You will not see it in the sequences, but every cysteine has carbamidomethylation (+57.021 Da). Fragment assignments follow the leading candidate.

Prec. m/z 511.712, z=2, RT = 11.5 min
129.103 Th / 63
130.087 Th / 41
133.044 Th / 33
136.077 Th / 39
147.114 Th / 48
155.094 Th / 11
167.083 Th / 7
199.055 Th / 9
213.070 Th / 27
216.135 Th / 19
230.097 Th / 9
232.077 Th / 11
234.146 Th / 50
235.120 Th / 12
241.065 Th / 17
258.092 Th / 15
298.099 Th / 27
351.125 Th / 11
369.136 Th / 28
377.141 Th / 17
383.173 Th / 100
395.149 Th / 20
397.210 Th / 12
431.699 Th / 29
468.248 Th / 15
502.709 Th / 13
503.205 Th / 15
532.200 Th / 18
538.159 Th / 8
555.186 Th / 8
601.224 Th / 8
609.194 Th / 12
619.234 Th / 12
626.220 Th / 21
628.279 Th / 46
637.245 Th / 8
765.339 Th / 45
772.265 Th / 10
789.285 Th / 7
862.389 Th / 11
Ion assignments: y1 +K (147.114), y2 +S (234.146), y3 +Y (397.210), y4 +A (468.248), y5 +C (628.279), y6 +H (765.339), y6²⁺ (383.173), y7 +P (862.389), y7²⁺ (431.699), b2 +CP (258.092), b3 +H (395.149), b4 +C (555.186), b5 +A (626.220), b6 +Y (789.285), y1-H2O (129.103), y1-NH3 (130.087), y2-H2O (216.135), b3-H2O (377.141), a1 (133.044), a2 (230.097), parent-H2O²⁺ (502.709), parent-NH3²⁺ (503.205), internal CA (232.077), internal PH (235.120), internal HC (298.099), internal HCA (369.136), internal HCAY (532.200), imm(Y) (136.077)
Likeliest peptide: CPHCAYSK
Conf.: 99%
Protein match: Longitudinals lacking protein, isoforms F/I/K/T-like isoform X4 (LOC113498135, A0A7E5VZX1); Taxon: Trichoplusia ni; Observed mass: 1021.409 Da

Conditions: Sample from Trichoplusia ni. The sample: strain: High Five cells; material: purified recombinant human UBR4/KCMF1/CALM1 complex with copurified insect proteins; extract: HisTrap affinity and size-exclusion purification. Cleavage enzyme: trypsin. Instrument: Orbitrap Exploris 480; fragmentation: HCD.